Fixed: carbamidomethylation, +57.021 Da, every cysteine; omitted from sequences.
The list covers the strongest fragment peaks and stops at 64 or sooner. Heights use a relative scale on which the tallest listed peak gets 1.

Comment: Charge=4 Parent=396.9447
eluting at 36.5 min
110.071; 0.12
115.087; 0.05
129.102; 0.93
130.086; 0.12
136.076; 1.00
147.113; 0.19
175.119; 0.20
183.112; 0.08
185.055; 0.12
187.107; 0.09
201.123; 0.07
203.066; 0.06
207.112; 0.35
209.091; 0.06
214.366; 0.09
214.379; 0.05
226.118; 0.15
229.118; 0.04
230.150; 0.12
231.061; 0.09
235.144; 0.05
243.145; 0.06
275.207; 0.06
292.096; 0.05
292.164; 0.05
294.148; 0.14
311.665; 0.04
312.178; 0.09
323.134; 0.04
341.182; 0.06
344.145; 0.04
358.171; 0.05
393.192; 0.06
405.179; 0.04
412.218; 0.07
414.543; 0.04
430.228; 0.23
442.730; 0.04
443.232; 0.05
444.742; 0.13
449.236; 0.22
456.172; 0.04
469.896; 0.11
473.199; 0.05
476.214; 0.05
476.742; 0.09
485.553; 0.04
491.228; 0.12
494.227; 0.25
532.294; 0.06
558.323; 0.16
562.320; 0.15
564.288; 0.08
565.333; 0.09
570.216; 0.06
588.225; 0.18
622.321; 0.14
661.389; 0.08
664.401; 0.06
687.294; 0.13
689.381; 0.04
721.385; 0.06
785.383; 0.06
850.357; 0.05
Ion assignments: 147.113 = y1 +K, 294.148 = y2 +M[+15.9949], 494.227 = y4 +AE, 622.321 = y5 +K, 311.665 = y5 2+, 785.383 = y6 +Y, 393.192 = y6 2+, 442.730 = y7 2+ +V, 564.288 = y9 2+ +KD, 414.543 = y10 3+ +N, 491.228 = y12 3+ +DD, 229.118 = b2 +ID, 344.145 = b3 +D, 129.102 = y1-H2O, 130.086 = y1-NH3, 230.150 = y2-CH4SO, 405.179 = y3-H2O, 430.228 = y4-CH4SO, 476.214 = y4-H2O, 558.323 = y5-CH4SO, 721.385 = y6-CH4SO, 532.294 = y9-CH4SO 2+, 201.123 = a2, 358.171 = int(DNK), 473.199 = int(DDNK), 136.076 = immonium Y, 443.232 = y7 2+ M+1
Possible sequences:
1. IDDNKDVYKAEM[+15.9949]K - 0.99
Modified residues: oxidation on M12
Theoretical neutral mass: 1583.7501 Da
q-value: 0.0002
Order not shown by the fragments: K5-D6, A10-E11

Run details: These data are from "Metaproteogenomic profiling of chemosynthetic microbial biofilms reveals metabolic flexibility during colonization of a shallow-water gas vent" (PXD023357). Experimental condition: organism: microbial mat metagenome (Epsilon- and Gammaproteobacteria); material: filamentous microbial biofilm; setting: shallow-water marine gas vent, about 3 m depth; extract: total protein, Laemmli buffer and urea, in-gel trypsin digest; method: label-free nanoLC-MS/MS, C18, Q Exactive HF, data-dependent acquisition. The protease used was trypsin.